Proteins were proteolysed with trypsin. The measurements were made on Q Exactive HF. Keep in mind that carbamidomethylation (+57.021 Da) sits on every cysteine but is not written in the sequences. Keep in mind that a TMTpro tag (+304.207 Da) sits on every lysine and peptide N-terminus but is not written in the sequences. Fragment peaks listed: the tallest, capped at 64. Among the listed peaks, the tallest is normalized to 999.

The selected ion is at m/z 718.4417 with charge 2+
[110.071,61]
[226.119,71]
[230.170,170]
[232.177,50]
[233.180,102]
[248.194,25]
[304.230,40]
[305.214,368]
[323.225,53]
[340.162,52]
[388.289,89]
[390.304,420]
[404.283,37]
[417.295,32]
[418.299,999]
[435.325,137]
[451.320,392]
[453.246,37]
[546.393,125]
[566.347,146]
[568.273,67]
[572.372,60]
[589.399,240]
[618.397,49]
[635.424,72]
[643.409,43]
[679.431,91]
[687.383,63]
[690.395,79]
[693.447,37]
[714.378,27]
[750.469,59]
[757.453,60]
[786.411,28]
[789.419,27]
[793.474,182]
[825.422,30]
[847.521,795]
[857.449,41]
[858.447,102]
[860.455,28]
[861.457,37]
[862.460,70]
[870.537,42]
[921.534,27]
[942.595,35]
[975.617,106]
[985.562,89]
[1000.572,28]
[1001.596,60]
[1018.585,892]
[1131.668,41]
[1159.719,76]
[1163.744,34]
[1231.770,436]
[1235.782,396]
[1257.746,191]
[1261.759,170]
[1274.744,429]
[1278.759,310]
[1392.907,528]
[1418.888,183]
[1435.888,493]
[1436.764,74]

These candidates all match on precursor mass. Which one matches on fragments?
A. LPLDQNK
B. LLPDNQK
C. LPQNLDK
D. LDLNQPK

Choice C, LPQNLDK. b and y ions that find a matching peak: 5 for A, 5 for B, 11 for C and 4 for D.

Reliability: 99%
Peak identities: cleaved tag (305.214) | internal-PQN (340.162) | a1 (390.304) | b1 (418.299) | y1 (451.320) | internal-PQNL (453.246) | y2 (566.347) | internal-PQNLD (568.273) | b3 (643.409) | y3 (679.431) | b4 (757.453) | y4 (793.474) | b5 (870.537) | y5 (921.534) | b6 (985.562) | y6-H2O (1000.572) | y6 (1018.585)